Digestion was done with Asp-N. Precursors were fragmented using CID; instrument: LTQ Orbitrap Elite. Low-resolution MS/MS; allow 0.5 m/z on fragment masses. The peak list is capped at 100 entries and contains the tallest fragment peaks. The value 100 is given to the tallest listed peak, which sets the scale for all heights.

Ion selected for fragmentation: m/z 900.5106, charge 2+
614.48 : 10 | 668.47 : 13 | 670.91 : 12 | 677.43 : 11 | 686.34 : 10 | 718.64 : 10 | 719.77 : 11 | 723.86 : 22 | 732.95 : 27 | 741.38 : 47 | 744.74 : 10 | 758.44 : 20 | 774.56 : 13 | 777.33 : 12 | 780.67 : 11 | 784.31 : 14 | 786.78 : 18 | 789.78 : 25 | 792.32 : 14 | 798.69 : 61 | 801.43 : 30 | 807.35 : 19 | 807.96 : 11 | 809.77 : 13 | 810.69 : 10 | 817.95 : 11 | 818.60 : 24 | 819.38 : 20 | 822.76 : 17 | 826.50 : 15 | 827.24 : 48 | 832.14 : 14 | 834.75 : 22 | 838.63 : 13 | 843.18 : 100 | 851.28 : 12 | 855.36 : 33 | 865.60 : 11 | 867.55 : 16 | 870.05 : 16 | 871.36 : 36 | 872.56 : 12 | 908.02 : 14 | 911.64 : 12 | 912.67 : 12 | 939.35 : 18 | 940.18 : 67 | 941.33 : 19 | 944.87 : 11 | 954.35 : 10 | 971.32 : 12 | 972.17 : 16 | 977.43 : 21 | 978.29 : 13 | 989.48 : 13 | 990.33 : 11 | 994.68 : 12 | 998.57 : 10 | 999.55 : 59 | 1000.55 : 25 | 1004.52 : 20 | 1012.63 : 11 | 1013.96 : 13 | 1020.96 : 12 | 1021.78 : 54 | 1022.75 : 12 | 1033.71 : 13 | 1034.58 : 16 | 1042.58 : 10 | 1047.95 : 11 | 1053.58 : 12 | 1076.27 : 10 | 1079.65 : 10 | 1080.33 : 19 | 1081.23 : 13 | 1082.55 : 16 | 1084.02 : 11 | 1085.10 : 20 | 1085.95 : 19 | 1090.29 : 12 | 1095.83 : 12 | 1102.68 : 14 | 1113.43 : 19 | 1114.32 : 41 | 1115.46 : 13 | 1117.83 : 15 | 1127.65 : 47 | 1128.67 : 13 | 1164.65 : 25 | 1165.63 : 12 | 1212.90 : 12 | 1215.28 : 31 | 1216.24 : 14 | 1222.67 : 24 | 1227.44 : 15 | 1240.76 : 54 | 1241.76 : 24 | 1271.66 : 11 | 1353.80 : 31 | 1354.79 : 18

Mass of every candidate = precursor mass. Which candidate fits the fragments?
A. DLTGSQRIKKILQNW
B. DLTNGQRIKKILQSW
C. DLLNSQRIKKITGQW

DLTGSQRIKKILQNW, labeled A.

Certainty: 99%
Fragment matches: b7-NH3 or b13^2 = 741.38 | b7 = 758.44 | b14^2 = 798.69 | y6 = 801.43 | y14^2 = 843.18 | b8 = 871.36 | b8+i = 872.56 | b9 = 999.55 | b9+i = 1000.55 | y8 = 1042.58 | b10 = 1127.65 | b10+i = 1128.67 | b11-H2O = 1222.67 | b11 = 1240.76 | b11+i = 1241.76 | b12 = 1353.80 | b12+i = 1354.79